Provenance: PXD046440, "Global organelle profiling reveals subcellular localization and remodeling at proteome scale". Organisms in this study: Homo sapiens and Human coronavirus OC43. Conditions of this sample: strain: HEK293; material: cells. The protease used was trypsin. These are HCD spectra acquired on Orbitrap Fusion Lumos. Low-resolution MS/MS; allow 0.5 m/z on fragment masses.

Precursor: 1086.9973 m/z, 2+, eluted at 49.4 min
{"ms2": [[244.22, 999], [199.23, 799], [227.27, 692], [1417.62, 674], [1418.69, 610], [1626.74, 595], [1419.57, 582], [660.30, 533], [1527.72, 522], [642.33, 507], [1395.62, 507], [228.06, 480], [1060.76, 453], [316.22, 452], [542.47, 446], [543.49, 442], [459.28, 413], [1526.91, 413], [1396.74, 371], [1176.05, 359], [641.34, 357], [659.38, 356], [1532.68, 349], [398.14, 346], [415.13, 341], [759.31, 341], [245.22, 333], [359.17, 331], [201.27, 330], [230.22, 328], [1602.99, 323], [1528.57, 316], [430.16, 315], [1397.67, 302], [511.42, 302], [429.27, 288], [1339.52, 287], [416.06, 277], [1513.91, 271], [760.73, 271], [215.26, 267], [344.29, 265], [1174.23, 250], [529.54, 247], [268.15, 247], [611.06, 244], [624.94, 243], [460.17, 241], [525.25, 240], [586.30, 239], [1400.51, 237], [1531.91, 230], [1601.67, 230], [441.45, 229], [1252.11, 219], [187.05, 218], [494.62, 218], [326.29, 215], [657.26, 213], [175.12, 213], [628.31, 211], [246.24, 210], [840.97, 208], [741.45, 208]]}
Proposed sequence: SVTQMVMGSTFEDDQ[Deamidated]EVIR (confidence 65%); alternatively SVTQMVMGSTFEDDQEVIR selected as M+1 (confidence 15%)
Either deamidation, or the instrument picked a heavier isotope.
From protein: Cytochrome P450 20A1 (CYP20A1, Q6UW02)
Residues: 175-193
Protein's organism: Homo sapiens
Observed mass: 2171.980 Da
What each peak is under the best match: y1 175.12, b2 187.05, b4-H2O 398.14, b6-H2O or y5-NH3 628.31, b7-H2O 759.31, y11 1339.52, b13-H2O 1395.62, y13 1527.72, y13+i 1528.57, y14 1626.74